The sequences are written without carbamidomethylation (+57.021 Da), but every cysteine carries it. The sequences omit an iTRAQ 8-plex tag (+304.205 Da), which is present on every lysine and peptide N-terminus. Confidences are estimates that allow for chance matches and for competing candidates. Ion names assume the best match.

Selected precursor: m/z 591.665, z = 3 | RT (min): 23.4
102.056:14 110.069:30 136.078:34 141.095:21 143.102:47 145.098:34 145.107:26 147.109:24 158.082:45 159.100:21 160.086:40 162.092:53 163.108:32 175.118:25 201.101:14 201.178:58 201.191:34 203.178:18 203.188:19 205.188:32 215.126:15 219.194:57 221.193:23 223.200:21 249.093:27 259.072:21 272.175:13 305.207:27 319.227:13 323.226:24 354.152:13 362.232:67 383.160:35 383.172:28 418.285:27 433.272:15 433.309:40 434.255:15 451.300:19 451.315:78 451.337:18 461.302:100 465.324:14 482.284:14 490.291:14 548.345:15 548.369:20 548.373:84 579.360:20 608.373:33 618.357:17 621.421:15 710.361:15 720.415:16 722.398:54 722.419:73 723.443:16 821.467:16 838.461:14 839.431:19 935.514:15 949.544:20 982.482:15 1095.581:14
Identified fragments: 461.302 is b2, 451.315 is y1, 722.419 is b4, 362.232 is b1, 433.309 is a2, 608.373 is b3, 548.369 is y2, 949.544 is b6, 821.467 is b5, 102.056 is imm. E
Ranking:
1. GVFNVQM[Oxidation]EPK	almost certain
Share of listed intensity explained: 25%
Organism: Felis catus
Measured neutral mass: 1771.973 Da
Order not shown by the fragments: M7-E8

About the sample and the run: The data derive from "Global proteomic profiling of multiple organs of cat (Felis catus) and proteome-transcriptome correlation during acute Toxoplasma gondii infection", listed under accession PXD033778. Sample from Felis catus. Proteins were proteolysed with trypsin. The spectra were recorded on TripleTOF 5600.